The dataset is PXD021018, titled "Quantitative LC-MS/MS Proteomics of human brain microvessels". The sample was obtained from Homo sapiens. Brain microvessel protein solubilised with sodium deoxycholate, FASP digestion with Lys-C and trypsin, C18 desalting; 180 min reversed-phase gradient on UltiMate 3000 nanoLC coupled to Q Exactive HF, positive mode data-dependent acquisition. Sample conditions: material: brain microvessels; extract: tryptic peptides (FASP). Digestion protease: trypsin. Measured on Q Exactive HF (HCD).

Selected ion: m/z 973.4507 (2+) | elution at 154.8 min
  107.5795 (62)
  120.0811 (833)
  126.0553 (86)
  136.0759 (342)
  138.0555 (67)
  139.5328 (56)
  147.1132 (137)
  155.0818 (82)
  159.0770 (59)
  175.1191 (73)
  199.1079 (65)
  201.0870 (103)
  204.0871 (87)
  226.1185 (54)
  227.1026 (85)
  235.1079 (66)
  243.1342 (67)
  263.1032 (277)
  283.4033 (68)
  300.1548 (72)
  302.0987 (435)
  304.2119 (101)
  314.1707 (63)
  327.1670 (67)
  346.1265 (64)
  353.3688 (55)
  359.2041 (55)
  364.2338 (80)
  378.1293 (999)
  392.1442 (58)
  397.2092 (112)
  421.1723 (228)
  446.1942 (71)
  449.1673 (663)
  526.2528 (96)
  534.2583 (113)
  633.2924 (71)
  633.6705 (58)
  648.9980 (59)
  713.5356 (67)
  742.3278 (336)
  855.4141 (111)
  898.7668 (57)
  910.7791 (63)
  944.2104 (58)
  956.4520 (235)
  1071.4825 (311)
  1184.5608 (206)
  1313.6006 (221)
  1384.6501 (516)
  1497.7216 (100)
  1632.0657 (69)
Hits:
1. FDDAIAELDTLSEESYK [0.99]
Modified residues: none | Cleavages seen: 13 of 16 | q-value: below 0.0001 | Protein: 14-3-3 protein epsilon (YWHAE, P62258) | Position in protein: 199-215 | Neutral mass: 1944.887 Da | Peptide ends: one end was not made by the enzyme | Order taken from the database: F1-D2, S12-E13, S15-Y16
Labelled peaks: 378.1293 is b3; 120.0811 is F immonium; 449.1673 is b4; 1384.6501 is y12; 302.0987 is internal-DDA; 136.0759 is Y immonium; 742.3278 is y6; 1071.4825 is y9; 263.1032 is b2; 956.4520 is y8; 421.1723 is a4; 1313.6006 is y11; 1184.5608 is y10; 147.1132 is y1; 397.2092 is y3; 855.4141 is y7; 201.0870 is internal-AE; 1497.7216 is y13; 526.2528 is y4; 300.1548 is internal-DAI; 633.2924 is b6; 243.1342 is internal-EL; 235.1079 is a2; 346.1265 is internal-SEE; 314.1707 is internal-IAE